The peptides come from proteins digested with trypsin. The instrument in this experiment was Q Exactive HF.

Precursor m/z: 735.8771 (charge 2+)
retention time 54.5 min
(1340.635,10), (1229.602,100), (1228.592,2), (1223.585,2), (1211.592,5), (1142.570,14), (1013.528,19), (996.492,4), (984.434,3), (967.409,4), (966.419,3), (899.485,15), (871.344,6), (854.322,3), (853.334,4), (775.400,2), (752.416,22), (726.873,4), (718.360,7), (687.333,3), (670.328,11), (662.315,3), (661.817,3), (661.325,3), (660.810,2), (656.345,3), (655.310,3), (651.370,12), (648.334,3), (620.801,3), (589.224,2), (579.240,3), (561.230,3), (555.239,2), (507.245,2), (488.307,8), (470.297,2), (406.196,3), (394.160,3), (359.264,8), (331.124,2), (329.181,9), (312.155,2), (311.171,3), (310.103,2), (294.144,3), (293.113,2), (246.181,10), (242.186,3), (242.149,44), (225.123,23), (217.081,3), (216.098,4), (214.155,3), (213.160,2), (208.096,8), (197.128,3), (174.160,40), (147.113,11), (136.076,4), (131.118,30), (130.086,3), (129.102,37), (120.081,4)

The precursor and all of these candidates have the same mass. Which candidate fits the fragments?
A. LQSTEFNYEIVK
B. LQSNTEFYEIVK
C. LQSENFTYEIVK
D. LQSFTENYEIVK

Choice C (LQSENFTYEIVK).

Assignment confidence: confident
Peak labels:
mz,ion
1229.60,y10
242.15,b2
129.10,y1-H2O
225.12,b2-NH3
752.42,y6
1013.53,y8
899.49,y7
1142.57,y9
651.37,y5
147.11,y1
670.33,y11-H2O^2
246.18,y2
1340.64,y11-NH3
329.18,b3
488.31,y4
359.26,y3
1211.59,y10-H2O
726.87,parent-H2O^2
136.08,imm. Y
216.10,int(QS)
120.08,imm. F
394.16,int(TYE)
311.17,b3-H2O
130.09,y1-NH3
214.16,a2
966.42,b8-NH3
406.20,int(YEI)
217.08,int(SE)
507.25,int(TYEI)
293.11,int(YE)
331.12,int(SEN)
213.16,int(IV)
312.16,b3-NH3
470.30,y4-H2O
555.24,b5-NH3